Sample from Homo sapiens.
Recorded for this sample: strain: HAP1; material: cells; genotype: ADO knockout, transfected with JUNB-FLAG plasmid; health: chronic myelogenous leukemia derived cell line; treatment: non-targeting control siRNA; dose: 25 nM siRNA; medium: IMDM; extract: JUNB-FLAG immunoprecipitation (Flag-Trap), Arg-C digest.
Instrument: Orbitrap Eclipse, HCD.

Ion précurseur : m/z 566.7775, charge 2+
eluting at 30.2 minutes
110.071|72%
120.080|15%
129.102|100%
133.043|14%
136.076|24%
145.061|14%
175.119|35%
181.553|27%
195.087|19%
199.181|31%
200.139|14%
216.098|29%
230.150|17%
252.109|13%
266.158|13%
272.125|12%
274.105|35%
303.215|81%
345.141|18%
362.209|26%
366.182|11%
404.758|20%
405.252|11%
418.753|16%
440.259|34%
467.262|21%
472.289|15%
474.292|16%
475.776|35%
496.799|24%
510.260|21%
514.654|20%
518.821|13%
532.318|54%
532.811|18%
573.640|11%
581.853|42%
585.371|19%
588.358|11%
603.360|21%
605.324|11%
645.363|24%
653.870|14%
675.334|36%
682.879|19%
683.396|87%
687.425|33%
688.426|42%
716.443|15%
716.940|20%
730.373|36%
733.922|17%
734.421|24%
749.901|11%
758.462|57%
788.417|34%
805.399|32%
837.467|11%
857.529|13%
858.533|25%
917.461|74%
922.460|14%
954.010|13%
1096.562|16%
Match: SQEIEELER
Estimated probability: 0.90
Next best: none
Mass error: -0.3 ppm | Share of listed intensity explained: 13% | Bond coverage: 4 of 8 | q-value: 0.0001 | Protein's organism: Homo sapiens | Measured neutral mass: 1131.540 Da | Order not shown by the fragments: S1-Q2, E5-E8
Marked peaks: y1 (175.119), b2 (216.098), b3 (345.141), y5 (675.334), y6 (788.417), y7 (917.461)